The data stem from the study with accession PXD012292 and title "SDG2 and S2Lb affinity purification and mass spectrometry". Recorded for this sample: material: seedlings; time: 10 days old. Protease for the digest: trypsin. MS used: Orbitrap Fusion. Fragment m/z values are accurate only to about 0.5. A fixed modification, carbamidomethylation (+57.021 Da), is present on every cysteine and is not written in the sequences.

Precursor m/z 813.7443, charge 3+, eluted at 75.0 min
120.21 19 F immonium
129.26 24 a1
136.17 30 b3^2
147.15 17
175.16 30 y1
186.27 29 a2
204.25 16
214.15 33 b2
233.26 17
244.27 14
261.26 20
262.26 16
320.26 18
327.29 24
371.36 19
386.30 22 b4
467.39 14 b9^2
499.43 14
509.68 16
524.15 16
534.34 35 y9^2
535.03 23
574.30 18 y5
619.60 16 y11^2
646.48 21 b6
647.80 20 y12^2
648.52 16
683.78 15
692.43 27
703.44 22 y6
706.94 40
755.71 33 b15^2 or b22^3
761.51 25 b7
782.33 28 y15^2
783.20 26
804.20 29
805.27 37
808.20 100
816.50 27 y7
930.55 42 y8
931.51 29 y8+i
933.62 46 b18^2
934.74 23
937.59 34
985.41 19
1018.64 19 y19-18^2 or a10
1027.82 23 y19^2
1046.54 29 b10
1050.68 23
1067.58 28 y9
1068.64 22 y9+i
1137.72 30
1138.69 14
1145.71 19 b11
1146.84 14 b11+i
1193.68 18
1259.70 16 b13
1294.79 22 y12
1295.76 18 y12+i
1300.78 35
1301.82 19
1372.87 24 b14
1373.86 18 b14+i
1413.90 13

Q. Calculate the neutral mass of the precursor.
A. Using (m/z − 1.00728) × 3, the mass is 2438.211 Da.

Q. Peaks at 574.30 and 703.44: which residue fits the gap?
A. A gap of 129.14 fits glutamate (E), residue mass 129.04.

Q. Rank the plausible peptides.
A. RGGDFIDDGLVGGIHNIEGGWVR
Certainty: almost certain, 99%